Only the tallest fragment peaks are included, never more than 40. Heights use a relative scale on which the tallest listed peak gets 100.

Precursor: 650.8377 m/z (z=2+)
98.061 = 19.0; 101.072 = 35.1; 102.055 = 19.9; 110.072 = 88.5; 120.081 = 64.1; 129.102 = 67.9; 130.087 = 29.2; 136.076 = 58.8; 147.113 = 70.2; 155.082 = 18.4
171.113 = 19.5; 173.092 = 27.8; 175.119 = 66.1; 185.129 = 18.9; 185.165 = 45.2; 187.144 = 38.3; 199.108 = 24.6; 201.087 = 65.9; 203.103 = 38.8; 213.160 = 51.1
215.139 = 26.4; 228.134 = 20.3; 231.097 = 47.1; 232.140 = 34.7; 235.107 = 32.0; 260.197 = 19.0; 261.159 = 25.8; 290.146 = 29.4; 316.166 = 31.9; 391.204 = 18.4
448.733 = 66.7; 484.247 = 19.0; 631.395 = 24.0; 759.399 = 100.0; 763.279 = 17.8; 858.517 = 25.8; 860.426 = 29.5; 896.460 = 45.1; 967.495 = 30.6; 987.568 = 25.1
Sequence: FSVAHGALVEDR [high]
Share of listed intensity explained: 39% | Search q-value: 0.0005 | Source protein: TPR_REGION domain-containing protein (ddl-3, Q9XW00) | Taxon: Caenorhabditis elegans | Precursor neutral mass: 1299.661 Da | Residues the ladder does not order: F1-S2, G6-E10
Matched peaks:
175.119: y1
290.146: y2
759.399: y7
896.460: y8
448.733: y8++
967.495: y9
484.247: y9++
235.107: b2
316.166: b3-H2O
102.055: Imm-E
110.072: Imm-H
120.081: Imm-F

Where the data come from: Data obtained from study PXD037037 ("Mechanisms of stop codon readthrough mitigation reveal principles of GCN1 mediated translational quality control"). Organisms in this study: Caenorhabditis elegans and Homo sapiens. Peptides were generated by digestion with trypsin. Acquisition: HCD on Q Exactive HF.